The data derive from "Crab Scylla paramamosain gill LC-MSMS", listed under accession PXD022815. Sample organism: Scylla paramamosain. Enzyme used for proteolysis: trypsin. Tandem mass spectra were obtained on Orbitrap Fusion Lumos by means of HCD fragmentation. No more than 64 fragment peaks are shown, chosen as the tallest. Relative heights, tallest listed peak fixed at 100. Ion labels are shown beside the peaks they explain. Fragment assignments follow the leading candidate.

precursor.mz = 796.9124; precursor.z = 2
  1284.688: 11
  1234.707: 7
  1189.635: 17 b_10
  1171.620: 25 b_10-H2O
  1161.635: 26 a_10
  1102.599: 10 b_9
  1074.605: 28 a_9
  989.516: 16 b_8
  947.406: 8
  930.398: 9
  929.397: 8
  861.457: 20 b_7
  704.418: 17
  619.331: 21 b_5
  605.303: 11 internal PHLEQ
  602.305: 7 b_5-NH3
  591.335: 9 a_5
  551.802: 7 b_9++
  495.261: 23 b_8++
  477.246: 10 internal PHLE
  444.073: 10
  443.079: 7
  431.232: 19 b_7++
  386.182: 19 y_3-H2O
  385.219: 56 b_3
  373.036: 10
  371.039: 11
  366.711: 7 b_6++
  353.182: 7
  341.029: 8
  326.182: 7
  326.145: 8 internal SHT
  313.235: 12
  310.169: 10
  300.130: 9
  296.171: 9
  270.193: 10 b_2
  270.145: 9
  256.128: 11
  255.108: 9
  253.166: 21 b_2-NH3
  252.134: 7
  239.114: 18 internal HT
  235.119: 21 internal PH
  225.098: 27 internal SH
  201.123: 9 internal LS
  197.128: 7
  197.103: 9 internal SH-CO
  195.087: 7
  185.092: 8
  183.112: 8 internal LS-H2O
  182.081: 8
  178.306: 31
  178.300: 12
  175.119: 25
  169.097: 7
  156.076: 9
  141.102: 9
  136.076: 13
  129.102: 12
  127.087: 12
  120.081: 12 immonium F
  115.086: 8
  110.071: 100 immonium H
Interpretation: IRDPHLEQLSHTF
Estimated probability: 99%
Runners-up: none found
Chemical formula: C71H109N21O21 | Theoretical neutral mass: 1591.8107 Da | Precursor mass error: -0.3 ppm | Intensity explained: 61% | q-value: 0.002 | Source protein: Tyrosinase copper-binding domain-containing protein (O3P69_015363, A0AAW0T582) | Species: Scylla paramamosain | Cleavage: one end was not made by the enzyme | Order not fixed by the main ion series: I1-R2, P4-H5, H11-F13